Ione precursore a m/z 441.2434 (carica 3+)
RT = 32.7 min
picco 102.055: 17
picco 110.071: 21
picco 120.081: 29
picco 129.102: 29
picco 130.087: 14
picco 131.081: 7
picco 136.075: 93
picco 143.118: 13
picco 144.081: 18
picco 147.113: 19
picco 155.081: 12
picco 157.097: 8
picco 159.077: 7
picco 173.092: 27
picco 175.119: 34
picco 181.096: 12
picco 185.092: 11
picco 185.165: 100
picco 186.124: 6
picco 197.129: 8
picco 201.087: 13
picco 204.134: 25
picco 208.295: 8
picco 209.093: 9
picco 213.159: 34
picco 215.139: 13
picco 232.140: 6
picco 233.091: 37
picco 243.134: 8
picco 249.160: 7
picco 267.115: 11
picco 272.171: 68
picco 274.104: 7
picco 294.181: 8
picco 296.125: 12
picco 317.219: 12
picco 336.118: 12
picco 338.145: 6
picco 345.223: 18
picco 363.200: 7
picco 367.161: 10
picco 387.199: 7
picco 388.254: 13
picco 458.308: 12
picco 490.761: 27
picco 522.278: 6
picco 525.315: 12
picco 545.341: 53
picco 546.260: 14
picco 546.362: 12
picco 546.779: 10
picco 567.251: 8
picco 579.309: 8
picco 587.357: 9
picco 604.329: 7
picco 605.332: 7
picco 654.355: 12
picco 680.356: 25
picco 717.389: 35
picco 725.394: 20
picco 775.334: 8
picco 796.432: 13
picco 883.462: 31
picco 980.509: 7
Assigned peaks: 147.113 (y1 +K) | 204.134 (y2 +G) | 317.219 (y3 +L) | 388.254 (y4 +A) | 525.315 (y5 +H) | 654.355 (y6 +E) | 725.394 (y7 +A) | 363.200 (y7++) | 796.432 (y8 +A) | 883.462 (y9 +S) | 980.509 (y10 +P) | 490.761 (y10++) | 213.159 (b2 +VI) | 129.102 (y1-H2O) | 130.087 (y1-NH3) | 186.124 (y2-H2O) | 579.309 (b6-H2O) | 185.165 (a2) | 338.145 (int. AEH) | 102.055 (immonium E) | 110.071 (immonium H)
Sequences that fit: {"VIEPSAAEHALGK": 0.99}
Mods: none
Monoisotopic mass: 1320.7038 Da
Error: +3.5 ppm
Share of listed intensity explained: 37%
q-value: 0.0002
Source protein: Alpha/beta hydrolase (RAM_02325, A0A9R0NQV2)
Residues the ladder does not order: V1-I2

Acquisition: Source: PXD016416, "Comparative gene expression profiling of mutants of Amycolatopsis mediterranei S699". The analysed material came from Amycolatopsis mediterranei S699. The sample: material: cells. The sample was digested using trypsin. Instrument used: Q Exactive.